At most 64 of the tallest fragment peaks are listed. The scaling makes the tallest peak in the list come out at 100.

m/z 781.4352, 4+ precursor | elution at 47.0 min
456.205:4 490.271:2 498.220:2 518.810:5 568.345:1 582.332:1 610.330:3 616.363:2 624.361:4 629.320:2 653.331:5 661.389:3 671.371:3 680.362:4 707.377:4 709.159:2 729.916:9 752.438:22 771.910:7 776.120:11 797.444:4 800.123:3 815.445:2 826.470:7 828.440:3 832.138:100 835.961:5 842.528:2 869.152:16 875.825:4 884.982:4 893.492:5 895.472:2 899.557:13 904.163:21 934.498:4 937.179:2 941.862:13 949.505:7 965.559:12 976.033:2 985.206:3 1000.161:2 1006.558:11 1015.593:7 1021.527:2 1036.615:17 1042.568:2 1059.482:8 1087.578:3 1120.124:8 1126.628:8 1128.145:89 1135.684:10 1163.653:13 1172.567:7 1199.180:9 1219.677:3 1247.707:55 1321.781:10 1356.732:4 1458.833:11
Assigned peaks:
ion	m/z
y(10)^2	518.810
y(11)^2	568.345
y(6)	616.363
b(6)	629.320
y(13)^2	661.389
y(14)^2	729.916
y(21)^3	752.438
y(22)^3	776.120
y(24)^3	832.138
y(8)	842.528
y(9)	899.557
y(26)^3	904.163
y(27)^3	941.862
y(18)^2	965.559
y(10)	1036.615
y(21)^2	1128.145
y(11)	1135.684
y(22)^2	1163.653
y(23)^2	1199.180
y(24)^2	1247.707
y(13)	1321.781
y(14)	1458.833
Suggested sequence: VAELSEPAAPEVKETIHSVVHGLLATLSPK, strong, 90%
PTMs: none | Elemental formula: C140H232N36O44 | Monoisotopic mass: 3121.7023 Da | Precursor error: +3.0 ppm | Explained intensity: 71% | Precursor neutral mass: 3121.712 Da

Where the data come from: Source organism: Arabidopsis thaliana. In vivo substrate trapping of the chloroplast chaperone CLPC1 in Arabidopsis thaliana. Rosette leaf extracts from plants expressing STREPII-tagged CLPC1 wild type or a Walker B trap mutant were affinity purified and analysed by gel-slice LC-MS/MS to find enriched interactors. Experimental condition: material: rosette leaf, StrepTactin affinity eluate. The digestion used trypsin. Spectra from Q Exactive.